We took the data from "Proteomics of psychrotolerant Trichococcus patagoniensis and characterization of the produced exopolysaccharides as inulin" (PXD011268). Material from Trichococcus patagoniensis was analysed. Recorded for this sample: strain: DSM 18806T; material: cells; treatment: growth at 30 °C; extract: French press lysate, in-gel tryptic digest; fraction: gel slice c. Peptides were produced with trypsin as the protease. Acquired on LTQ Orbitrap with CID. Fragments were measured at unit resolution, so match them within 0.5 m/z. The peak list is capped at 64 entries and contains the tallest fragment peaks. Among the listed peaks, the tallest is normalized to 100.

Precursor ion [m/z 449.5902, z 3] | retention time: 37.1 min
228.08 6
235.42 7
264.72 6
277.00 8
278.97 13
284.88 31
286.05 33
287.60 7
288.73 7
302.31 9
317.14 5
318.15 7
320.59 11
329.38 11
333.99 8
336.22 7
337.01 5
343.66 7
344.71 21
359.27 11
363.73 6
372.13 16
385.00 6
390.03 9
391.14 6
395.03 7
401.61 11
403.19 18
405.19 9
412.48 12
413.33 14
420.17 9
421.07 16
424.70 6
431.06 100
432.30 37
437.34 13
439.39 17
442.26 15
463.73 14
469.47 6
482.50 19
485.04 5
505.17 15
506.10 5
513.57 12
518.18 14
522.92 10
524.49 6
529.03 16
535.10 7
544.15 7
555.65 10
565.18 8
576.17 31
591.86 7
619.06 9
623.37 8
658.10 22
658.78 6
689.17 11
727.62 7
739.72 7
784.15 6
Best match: KSILSEIDNSLK - 90%
Formula: C58H103N15O21
Calculated mass: 1345.7453 Da
Error: +2.6 ppm
Matched intensity: 12%
Measured neutral mass: 1345.749 Da
Peak assignments:
228.08 6 none
235.42 7 none
264.72 6 none
277.00 8 none
278.97 13 none
284.88 31 none
286.05 33 none
287.60 7 none
288.73 7 none
302.31 9 none
317.14 5 none
318.15 7 none
320.59 11 none
329.38 11 none
333.99 8 none
336.22 7 none
337.01 5 none
343.66 7 none
344.71 21 none
359.27 11 none
363.73 6 none
372.13 16 none
385.00 6 none
390.03 9 none
391.14 6 none
395.03 7 none
401.61 11 none
403.19 18 none
405.19 9 none
412.48 12 none
413.33 14 none
420.17 9 none
421.07 16 none
424.70 6 none
431.06 100 none
432.30 37 none
437.34 13 none
439.39 17 none
442.26 15 b4
463.73 14 none
469.47 6 none
482.50 19 none
485.04 5 none
505.17 15 none
506.10 5 none
513.57 12 none
518.18 14 none
522.92 10 none
524.49 6 none
529.03 16 b5
535.10 7 none
544.15 7 b10^2
555.65 10 none
565.18 8 none
576.17 31 y5
591.86 7 none
619.06 9 none
623.37 8 none
658.10 22 b6
658.78 6 none
689.17 11 y6
727.62 7 none
739.72 7 none
784.15 6 none